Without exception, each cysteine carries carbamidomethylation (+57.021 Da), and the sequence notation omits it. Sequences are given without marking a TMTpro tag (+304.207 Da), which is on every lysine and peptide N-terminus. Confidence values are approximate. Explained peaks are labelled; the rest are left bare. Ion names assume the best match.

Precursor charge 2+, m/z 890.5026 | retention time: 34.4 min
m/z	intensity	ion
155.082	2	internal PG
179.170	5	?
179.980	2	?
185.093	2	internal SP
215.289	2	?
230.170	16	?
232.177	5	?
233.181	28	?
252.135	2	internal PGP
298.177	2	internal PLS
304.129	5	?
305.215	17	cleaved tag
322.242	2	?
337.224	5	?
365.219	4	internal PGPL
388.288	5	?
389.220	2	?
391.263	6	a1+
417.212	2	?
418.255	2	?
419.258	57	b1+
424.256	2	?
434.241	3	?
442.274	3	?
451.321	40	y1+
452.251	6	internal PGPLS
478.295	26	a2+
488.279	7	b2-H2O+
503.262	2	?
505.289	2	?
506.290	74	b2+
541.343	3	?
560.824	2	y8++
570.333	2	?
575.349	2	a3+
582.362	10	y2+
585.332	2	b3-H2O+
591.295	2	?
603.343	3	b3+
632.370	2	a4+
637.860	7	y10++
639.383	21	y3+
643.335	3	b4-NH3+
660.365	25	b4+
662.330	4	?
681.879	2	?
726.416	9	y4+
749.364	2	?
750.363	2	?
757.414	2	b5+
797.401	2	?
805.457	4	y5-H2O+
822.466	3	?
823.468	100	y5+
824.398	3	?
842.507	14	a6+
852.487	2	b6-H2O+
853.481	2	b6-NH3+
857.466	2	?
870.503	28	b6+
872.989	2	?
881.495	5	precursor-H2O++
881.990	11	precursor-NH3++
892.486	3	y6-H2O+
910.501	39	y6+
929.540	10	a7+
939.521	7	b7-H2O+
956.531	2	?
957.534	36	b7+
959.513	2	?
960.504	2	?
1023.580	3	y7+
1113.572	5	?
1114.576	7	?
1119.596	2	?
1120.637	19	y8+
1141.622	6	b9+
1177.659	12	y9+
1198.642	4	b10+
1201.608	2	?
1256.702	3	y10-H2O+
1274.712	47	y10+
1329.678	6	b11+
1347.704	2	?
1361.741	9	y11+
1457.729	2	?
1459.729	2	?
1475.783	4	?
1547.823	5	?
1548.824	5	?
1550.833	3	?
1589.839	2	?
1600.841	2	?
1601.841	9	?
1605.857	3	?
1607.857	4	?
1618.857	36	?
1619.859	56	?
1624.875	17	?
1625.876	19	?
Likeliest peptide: NSPGPLSPSGMK (prob. 0.99)
Formula: C65[13C]14H132N16[15N]4O23S | Precursor error: +3.4 ppm | Matched intensity: 69% | Cleavages seen: 11 of 11 | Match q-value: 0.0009 | Protein: Transcription factor E2-alpha (TCF3, P15923) | Residues: 133-144 | Order taken from the database: none

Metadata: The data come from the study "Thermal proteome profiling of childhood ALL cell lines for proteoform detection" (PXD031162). Taxon: Homo sapiens. The sample: material: cells; health: childhood B cell precursor acute lymphoblastic leukemia; extract: soluble protein after heat treatment; fraction: 57. The proteins were cleaved with trypsin. Spectra were acquired by HCD fragmentation; the instrument was Q Exactive HF.